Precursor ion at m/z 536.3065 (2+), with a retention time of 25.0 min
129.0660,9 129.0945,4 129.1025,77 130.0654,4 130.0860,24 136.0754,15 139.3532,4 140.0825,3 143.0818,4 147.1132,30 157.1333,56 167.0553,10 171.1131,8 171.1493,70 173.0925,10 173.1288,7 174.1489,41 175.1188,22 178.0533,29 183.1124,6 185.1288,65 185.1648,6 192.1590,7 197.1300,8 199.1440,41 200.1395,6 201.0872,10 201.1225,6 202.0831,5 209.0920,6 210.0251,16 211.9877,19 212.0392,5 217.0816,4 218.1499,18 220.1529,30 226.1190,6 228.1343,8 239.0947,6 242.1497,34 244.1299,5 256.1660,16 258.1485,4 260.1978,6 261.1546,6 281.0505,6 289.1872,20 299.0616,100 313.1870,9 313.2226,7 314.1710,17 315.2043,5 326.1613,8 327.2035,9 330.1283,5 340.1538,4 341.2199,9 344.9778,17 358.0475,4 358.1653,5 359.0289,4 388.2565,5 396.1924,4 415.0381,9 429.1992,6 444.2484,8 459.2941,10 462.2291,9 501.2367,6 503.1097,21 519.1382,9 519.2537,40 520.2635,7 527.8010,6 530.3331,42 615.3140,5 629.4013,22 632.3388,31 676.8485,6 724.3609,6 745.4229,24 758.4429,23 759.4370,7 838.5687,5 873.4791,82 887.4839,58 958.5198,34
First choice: IAEEVAAVAAK
Confidence: 0.99
Modifications: none
Calculated monoisotopic mass: 1070.5972 Da
Matched intensity: 40%
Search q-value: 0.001
Source protein: Elongation factor 1 beta central acidic region eukaryote domain-containing protein (DDB_G0270864, Q55E22)
Species: Dictyostelium discoideum
Residues the ladder does not order: none
Peaks accounted for: 147.1132 = y1; 218.1499 = y2; 289.1872 = y3; 388.2565 = y4; 459.2941 = y5; 530.3331 = y6; 629.4013 = y7; 315.2043 = y7 2+; 758.4429 = y8; 887.4839 = y9; 444.2484 = y9 2+; 958.5198 = y10; 185.1288 = b2; 314.1710 = b3; 129.1025 = y1-H2O; 130.0860 = y1-NH3; 200.1395 = y2-H2O; 201.1225 = y2-NH3; 157.1333 = a2; 527.8010 = parent-NH3 2+; 242.1497 = int VAA; 313.1870 = int AAVA; 330.1283 = int AEE; 341.2199 = int VAAV; 429.1992 = int AEEV

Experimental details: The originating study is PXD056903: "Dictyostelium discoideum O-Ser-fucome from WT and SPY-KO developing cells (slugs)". The specimen is from Dictyostelium discoideum. The peptides come from proteins digested with trypsin. Spectra were recorded on Q Exactive Plus using HCD fragmentation.